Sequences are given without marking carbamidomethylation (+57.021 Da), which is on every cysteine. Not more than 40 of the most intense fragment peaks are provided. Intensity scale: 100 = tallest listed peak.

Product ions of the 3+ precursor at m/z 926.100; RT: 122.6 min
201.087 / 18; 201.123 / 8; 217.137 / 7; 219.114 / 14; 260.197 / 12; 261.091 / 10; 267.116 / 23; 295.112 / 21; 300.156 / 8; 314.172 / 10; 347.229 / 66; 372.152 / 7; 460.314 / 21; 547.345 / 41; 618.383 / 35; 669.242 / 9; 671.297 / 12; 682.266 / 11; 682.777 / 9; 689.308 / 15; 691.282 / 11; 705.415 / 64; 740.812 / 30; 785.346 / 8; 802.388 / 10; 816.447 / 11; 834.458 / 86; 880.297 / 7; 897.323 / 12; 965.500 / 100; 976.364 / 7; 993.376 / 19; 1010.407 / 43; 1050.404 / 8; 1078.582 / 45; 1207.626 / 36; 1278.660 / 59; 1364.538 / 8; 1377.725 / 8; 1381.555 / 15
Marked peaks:
| m/z | ion |
|---|---|
| 260.20 | y2 +LK |
| 347.23 | y3 +S |
| 460.31 | y4 +I |
| 547.35 | y5 +S |
| 618.38 | y6 +A |
| 705.42 | y7 +S |
| 834.46 | y8 +E |
| 965.50 | y9 +M |
| 1078.58 | y10 +L |
| 1207.63 | y11 +E |
| 1278.66 | y12 +A |
| 1377.73 | y13 +V |
| 295.11 | b2 +YM |
| 669.24 | b5 +MDQ |
| 897.32 | b7 +NN |
| 1010.41 | b8 +I |
| 816.45 | y8-H2O |
| 880.30 | b7-NH3 |
| 993.38 | b8-NH3 |
| 1050.40 | b9-NH3 |
| 1381.56 | b13-H2O |
| 267.12 | a2 |
| 201.09 | int AE |
| 201.12 | int TV |
| 261.09 | int ME |
| 300.16 | int VAE |
| 314.17 | int AEL |
Proposed peptide: YMMDQNNIGSGSTVAELMESASISLK
Match probability: 0.99
Modified residues: none
Theoretical neutral mass: 2775.2765 Da
Share of listed intensity explained: 84%
Bonds covered: 16 of 25
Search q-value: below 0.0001
From protein: Methyl-accepting chemotaxis protein I (tsr, P02942)
Location: 74-99

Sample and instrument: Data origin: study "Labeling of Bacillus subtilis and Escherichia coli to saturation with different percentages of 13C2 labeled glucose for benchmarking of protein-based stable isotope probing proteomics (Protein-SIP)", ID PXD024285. The study covers Escherichia coli and Bacillus subtilis subsp. subtilis 6051-HGW. Cell pellets lysed in SDS/DTT buffer at 95 °C, FASP tryptic digestion; 400-800 ng peptides on C18 precolumn and 50 cm PepMap C18 column, 140 min gradient, Q Exactive Plus, MS1 resolution 70,000, data-dependent MS/MS. Recorded for this sample: strain: K12; material: cells; medium: M9 minimal medium with glucose; treatment: glucose-2-13C labeling; dose: 0% 13C2 glucose (natural abundance). enzyme=trypsin. Tandem mass spectra were obtained on Q Exactive Plus by means of HCD fragmentation.